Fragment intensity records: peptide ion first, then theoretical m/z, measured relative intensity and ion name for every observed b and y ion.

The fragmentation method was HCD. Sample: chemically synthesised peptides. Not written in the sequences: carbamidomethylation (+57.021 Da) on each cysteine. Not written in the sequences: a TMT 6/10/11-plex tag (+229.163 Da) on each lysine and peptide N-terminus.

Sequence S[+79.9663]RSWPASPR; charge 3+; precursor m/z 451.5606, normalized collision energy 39
175.12 = 21 "y1"
264.15 = 25 "y5++"
272.17 = 15 "y2"
277.14 = 4 "b2++"
320.65 = 2 "b3++"
359.20 = 19 "y3"
397.17 = 2 "b1"
413.69 = 1 "b4++"
430.24 = 39 "y4"
497.74 = 2 "b6++"
527.29 = 100 "y5"
713.37 = 8 "y6"
800.40 = 8 "y7"

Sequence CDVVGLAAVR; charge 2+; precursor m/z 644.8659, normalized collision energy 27
175.12 = 87 "y1"
390.20 = 21 "b1"
505.23 = 100 "b2"
586.37 = 20 "y6"
604.30 = 17 "b3"
685.44 = 19 "y7"
703.36 = 22 "b4"
760.39 = 18 "b5"
784.50 = 62 "y8"
873.47 = 14 "b6"
899.53 = 20 "y9"
944.51 = 19 "b7"
1015.54 = 29 "b8"
1114.61 = 21 "b9"

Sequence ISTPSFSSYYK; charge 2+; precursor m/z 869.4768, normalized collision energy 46
343.25 = 100 "b1"
376.28 = 57 "y1"
430.29 = 81 "b2"
531.33 = 31 "b3"
539.34 = 28 "y2"
702.40 = 13 "y3"
715.42 = 15 "b5"
789.43 = 6 "y4"
862.49 = 7 "b6"
876.47 = 7 "y5"
949.52 = 5 "b7"

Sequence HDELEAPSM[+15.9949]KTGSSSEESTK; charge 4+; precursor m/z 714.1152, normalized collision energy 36
239.17 = 6 "y2++"
241.63 = 4 "b2++"
282.68 = 2 "y3++"
306.15 = 43 "b3++"
362.70 = 38 "b4++"
367.23 = 11 "b1"
376.28 = 53 "y1"
427.22 = 65 "b5++"
462.73 = 39 "b6++"
477.32 = 52 "y2"
482.26 = 22 "b2"
511.26 = 2 "b7++"
554.78 = 2 "b8++"
564.36 = 86 "y3"
611.30 = 63 "b3"
644.00 = 17 "y14+++"
667.68 = 4 "y15+++"
693.40 = 49 "y4"
724.38 = 32 "b4"
799.94 = 11 "y11++"
806.92 = 10 "b10++"
822.44 = 17 "y5"
853.43 = 79 "b5"
857.45 = 6 "b11++"
873.45 = 8 "y12++"
885.96 = 8 "b12++"
909.47 = 15 "y6"
916.97 = 11 "y13++"
924.46 = 100 "b6"
929.47 = 8 "b13++"
965.50 = 39 "y14++"
972.99 = 4 "b14++"
996.50 = 9 "y7"
1001.01 = 7 "y15++"
1016.51 = 4 "b15++"
1021.52 = 2 "b7"
1065.54 = 2 "y16++"
1081.03 = 7 "b16++"
1083.54 = 4 "y8"
1108.55 = 2 "b8"
1140.56 = 10 "y9"
1145.55 = 5 "b17++"
1241.61 = 7 "y10"

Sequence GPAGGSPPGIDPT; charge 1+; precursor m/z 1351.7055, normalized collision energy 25
287.19 = 1 "b1"
455.28 = 5 "b3"
512.30 = 4 "b4"
569.32 = 4 "b5"
656.36 = 33 "b6"
696.36 = 39 "y7"
753.41 = 2 "b7"
783.39 = 2 "y8"
907.48 = 3 "b9"
1020.57 = 17 "b10"
1065.52 = 4 "y12"
1135.59 = 100 "b11"
1232.65 = 1 "b12"